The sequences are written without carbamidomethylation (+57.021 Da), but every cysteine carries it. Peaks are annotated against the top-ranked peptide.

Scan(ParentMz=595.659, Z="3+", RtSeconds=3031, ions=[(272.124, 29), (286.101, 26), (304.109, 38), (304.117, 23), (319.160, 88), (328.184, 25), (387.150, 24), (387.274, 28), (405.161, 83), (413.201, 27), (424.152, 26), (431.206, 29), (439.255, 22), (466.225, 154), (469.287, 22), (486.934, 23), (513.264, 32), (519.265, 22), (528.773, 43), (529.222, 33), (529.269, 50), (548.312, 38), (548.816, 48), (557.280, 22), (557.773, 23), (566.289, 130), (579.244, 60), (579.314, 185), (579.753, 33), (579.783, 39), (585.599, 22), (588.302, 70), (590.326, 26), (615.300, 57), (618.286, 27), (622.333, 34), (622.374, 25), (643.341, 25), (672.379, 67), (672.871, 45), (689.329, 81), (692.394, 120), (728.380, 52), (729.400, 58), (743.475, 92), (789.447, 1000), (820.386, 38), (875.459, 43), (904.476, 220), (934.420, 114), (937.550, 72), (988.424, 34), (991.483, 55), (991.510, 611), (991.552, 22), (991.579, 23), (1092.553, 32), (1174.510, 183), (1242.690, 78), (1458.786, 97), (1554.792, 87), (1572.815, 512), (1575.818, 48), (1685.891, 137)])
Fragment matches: 387.27 y3 +VIR, 743.48 y6 +KID, 937.55 y8 +GH, 469.29 y8++, 548.31 y10++ +SA, 1242.69 y11 +F, 672.38 y12++ +T, 729.40 y13++ +N, 1572.82 y14 +D, 1685.89 y15 +L, 328.18 b3 +VLD, 991.58 y9-NH3, 1554.79 y14-H2O, 548.82 y10++ M+1
Potential peptides:
1. VLDNTFSAGHKIDVIR (99%)
Bond coverage: 9 of 15 | Source protein: Elongation factor P (efp, A5FFT9) | Residues: 49-64 | Organism: Flavobacterium johnsoniae | Order not fixed by the main ion series: S7-A8, G9-H10, K11-D13, V14-R16

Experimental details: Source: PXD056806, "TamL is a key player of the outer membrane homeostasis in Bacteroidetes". Species of origin: Flavobacterium johnsoniae. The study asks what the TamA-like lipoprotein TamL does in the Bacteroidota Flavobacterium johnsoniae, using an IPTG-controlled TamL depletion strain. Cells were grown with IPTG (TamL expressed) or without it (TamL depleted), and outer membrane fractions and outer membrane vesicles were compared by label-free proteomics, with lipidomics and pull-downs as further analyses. Sample conditions: medium: CYE medium. The digestion used trypsin. Instrument used: timsTOF Pro.